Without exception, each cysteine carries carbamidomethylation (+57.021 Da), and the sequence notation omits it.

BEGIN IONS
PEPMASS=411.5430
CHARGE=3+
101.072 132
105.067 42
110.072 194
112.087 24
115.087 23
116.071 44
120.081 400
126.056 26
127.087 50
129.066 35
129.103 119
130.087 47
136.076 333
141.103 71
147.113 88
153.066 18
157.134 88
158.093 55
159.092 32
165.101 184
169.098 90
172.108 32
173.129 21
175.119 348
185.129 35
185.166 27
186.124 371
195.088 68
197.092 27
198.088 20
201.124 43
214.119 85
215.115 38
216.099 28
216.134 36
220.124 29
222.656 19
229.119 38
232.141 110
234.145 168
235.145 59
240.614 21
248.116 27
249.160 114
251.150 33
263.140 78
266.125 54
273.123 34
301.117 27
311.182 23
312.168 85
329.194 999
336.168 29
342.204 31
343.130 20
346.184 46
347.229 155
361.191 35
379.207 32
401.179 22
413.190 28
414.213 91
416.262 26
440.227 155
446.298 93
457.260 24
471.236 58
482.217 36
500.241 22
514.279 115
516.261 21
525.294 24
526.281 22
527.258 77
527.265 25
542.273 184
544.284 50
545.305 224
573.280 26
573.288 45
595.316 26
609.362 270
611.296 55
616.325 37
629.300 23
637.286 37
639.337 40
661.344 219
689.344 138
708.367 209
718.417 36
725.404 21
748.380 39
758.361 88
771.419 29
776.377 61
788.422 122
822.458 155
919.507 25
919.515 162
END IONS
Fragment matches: 175.119 y1, 232.141 y2, 329.194 y3, 165.101 y3²⁺, 544.284 y5, 346.184 y6²⁺, 414.213 b3, 471.236 b4, 542.273 b5, 689.344 b6, 776.377 b7, 158.093 y1-NH3, 215.115 y2-NH3, 311.182 y3-H2O, 312.168 y3-NH3, 440.227 y4-NH3, 526.281 y5-H2O, 527.258 y5-NH3, 336.168 b6-H2O²⁺, 758.361 b7-H2O, 249.160 a2, 514.279 a5, 661.344 a6, 748.380 a7, 129.066 internal GA, 195.088 internal HG, 198.088 internal SQ-H2O, 216.099 internal SQ, 251.150 internal LH, 266.125 internal HGA, 379.207 internal LHGA, 101.072 Q immonium, 110.072 H immonium, 112.087 R-NH3 immonium, 120.081 F immonium, 136.076 Y immonium
Leading candidate: YLHGAFSQPGR (prob. 99%)
Theoretical neutral mass: 1231.6098 Da; Precursor error: -2.1 ppm; Matched intensity: 54%; Backbone bonds with an ion: 8 of 10; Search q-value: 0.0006; Protein: 2,3-bisphosphoglycerate-independent phosphoglycerate mutase (PGAM, Q38AH1); Location: 111-121; Protein's organism: Trypanosoma brucei; Residues the ladder does not order: Y1-H3

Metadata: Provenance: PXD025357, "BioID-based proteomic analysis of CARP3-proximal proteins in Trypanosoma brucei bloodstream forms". The sample originates from Trypanosoma brucei. Sample conditions: material: cells; time: bloodstream form. Enzymatic digestion was performed using trypsin. Run on Q Exactive. Processing: isotope clusters collapsed and converted to charge 1; other peaks left as measured.